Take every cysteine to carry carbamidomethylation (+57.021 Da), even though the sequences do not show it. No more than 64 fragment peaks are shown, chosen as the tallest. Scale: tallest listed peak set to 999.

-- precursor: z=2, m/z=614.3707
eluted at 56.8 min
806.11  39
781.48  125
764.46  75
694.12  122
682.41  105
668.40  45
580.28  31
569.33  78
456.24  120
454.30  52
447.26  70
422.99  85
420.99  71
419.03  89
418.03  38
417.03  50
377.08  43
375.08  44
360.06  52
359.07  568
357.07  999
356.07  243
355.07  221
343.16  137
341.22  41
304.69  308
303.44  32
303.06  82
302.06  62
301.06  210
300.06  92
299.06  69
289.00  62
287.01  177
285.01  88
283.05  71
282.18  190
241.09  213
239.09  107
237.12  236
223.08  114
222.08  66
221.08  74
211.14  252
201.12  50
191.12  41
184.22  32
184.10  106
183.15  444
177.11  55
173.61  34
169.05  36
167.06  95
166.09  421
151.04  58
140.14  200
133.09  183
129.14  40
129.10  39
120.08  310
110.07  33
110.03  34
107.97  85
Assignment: K[Succinyl]NILLVPIAF [probable, 90%]
Theoretical neutral mass: 1226.7275 Da | Explained intensity: 24% | Backbone bonds with an ion: 7 of 9 | Protein: Ferrochelatase, mitochondrial (Fech, P22315) | Species: Mus musculus | Observed mass: 1226.727 Da
Marked peaks: imm(F) 120.08, y1 166.09, a1 201.12, y2 237.12, internal PIA 282.18, internal NIL 341.22, b2 343.16, y4 447.26, internal NILL 454.30, b3 456.24, b4 569.33, b5 682.41, b6-NH3 764.46, b6 781.48

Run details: Species sampled: Mus musculus. Experimental condition: strain: C57BL/6; material: brain tissue; treatment: sham (saline injection); time: 3 days after surgery; extract: succinyllysine-enriched peptides. Digestion of the proteins employed trypsin. Fragmentation: HCD; instrument: Q Exactive HF.